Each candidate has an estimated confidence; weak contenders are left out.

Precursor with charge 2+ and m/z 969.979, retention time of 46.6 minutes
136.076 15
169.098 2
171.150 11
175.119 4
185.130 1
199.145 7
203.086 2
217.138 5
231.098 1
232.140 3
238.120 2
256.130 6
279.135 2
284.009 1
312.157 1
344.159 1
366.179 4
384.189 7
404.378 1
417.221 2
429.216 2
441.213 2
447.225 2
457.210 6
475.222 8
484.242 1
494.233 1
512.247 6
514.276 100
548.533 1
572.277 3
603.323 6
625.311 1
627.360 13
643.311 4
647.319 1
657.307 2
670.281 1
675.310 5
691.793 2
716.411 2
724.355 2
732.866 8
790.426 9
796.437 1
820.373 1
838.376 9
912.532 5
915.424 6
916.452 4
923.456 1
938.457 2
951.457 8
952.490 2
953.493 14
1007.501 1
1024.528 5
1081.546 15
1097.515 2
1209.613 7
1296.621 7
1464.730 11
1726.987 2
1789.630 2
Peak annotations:
* 175.12 = y1
* 232.14 = y2
* 417.22 = y4
* 514.28 = y5
* 627.36 = y6
* 790.43 = y7
* 953.49 = y8
* 1024.53 = y9
* 1081.55 = y10
* 1209.61 = y11
* 1296.62 = y12
* 1464.73 = y14
* 732.87 = y14^2
* 312.16 = b3
* 475.22 = b4
* 572.28 = b5
* 643.31 = b6
* 915.42 = b9
* 1007.50 = y9-NH3
* 724.36 = y14-NH3^2
* 457.21 = b4-H2O
* 447.23 = a4
* 169.10 = internal PA
* 238.12 = internal PAS-H2O
* 256.13 = internal PAS
* 344.16 = internal ASQG
* 384.19 = internal PASQ
* 441.21 = internal PASQG
* 512.25 = internal PASQGA
* 136.08 = immonium Y
Candidates:
#1 [Gln->pyro-Glu]-QISYPASQGAYYIPGQGR: 99%
PTMs: cyclisation to pyroglutamate on the N-terminus; Calculated mass: 1937.9272 Da; Taxon: Homo sapiens; Measured neutral mass: 1937.943 Da; Stretches of unproven order: Q1-S3, G15-Q16

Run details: Sample from Homo sapiens. Fragmentation by HCD.